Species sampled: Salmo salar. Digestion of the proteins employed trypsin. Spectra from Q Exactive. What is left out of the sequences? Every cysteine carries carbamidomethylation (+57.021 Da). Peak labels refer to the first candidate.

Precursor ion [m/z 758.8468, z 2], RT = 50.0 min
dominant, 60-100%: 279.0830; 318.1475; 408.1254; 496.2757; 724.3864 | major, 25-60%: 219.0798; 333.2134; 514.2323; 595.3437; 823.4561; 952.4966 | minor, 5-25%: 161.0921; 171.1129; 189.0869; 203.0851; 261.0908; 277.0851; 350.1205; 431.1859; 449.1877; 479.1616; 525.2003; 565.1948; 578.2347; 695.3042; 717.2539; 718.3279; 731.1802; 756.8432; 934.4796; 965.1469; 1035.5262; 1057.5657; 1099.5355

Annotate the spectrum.
333.2134 → y3
496.2757 → y4
595.3437 → y5
724.3864 → y6
823.4561 → y7
952.4966 → y8
1099.5355 → y9
189.0869 → b2
565.1948 → b5
934.4796 → y8-H2O
161.0921 → a2
277.0851 → internal M(ox)E

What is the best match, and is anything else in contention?
STDNM(ox)EVEVYSVK
ID confidence: 99%